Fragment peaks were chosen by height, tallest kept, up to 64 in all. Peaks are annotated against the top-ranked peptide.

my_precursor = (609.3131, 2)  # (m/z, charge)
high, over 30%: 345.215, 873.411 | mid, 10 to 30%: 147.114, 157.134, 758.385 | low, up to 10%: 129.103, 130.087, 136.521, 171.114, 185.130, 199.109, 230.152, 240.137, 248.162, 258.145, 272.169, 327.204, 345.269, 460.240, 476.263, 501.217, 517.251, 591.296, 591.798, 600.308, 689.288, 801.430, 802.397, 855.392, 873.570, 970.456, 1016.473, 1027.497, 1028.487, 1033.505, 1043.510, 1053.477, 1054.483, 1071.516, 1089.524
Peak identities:
y1-18: 129.103
y1-17: 130.087
y1: 147.114
a2: 157.134
PT-28 internal: 171.114
b2: 185.130
PT internal: 199.109
y2-18: 230.152
y2: 248.162
y3-18: 327.204
y3: 345.215
y4: 460.240
y9^2: 517.251
parent-18^2: 600.308
b7: 758.385
b8: 873.411
b9: 970.456
y9-17: 1016.473
y9: 1033.505
b10-17: 1054.483
b10: 1071.516
Peptide matches:
- ALSTRNDDPTK	secure
PTMs: none | Explained intensity: 88% | Bond coverage: 5 of 10 | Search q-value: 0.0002 | Source protein: 3-oxoacyl-[acyl-carrier-protein] synthase 2 (fabF, A0A4P6HHG3)

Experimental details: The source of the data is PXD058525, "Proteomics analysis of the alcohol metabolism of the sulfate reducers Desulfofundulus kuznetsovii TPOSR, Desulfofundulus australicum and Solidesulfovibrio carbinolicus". Sample conditions: material: cells; genotype: wild type; treatment: electron donor: ethanol; dose: 20 mM; medium: sulfate basal medium with cobalt and vitamin B12; time: mid-exponential phase. Enzyme: trypsin. Note that the data were acquired on Orbitrap Exploris 480 with HCD fragmentation.